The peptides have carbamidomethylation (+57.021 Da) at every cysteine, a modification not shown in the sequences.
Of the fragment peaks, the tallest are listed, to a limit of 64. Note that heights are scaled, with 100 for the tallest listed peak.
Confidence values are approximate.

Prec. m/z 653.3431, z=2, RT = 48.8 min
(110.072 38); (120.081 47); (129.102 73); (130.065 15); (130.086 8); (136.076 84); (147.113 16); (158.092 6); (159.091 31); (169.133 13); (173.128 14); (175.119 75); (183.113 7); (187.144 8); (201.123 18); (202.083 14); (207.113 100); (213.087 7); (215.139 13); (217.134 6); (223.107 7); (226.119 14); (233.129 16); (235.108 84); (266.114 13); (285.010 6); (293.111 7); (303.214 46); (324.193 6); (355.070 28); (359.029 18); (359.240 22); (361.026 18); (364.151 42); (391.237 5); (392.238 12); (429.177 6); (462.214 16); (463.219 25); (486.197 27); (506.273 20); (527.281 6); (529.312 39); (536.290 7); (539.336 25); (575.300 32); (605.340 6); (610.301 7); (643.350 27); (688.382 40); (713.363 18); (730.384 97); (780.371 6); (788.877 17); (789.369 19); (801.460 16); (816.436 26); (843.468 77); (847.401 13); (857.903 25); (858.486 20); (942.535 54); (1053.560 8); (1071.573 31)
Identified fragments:
ion	m/z
y1	175.119
y2	303.214
y4	529.312
y5	643.350
y6	730.384
y7	843.468
y8	942.535
y9	1071.573
y9++	536.290
b2	235.108
b3	364.151
b4	463.219
y1-NH3	158.092
y6-NH3	713.363
y9-H2O	1053.560
a2	207.113
LS-CO internal	173.128
LS-H2O internal	183.113
LS internal	201.123
SN internal	202.083
YE internal	293.111
imm Y	136.076
Suggested sequence: AYEVLSNPEKR
Confidence: very strong, 99%
Other possibilities: -
PTMs: none | Formula: C57H92N16O19 | Calculated mass: 1304.6725 Da | Precursor mass error: -0.6 ppm | Bonds covered: 8 of 10 | From protein: DnaJ homolog subfamily A member 2 (DNAJA2, O60884) | Taxon: Homo sapiens | Observed mass: 1304.672 Da | Order taken from the database: A1-Y2, P8-E9

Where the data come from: The biological source of the sample is Homo sapiens. Fragmentation | HCD.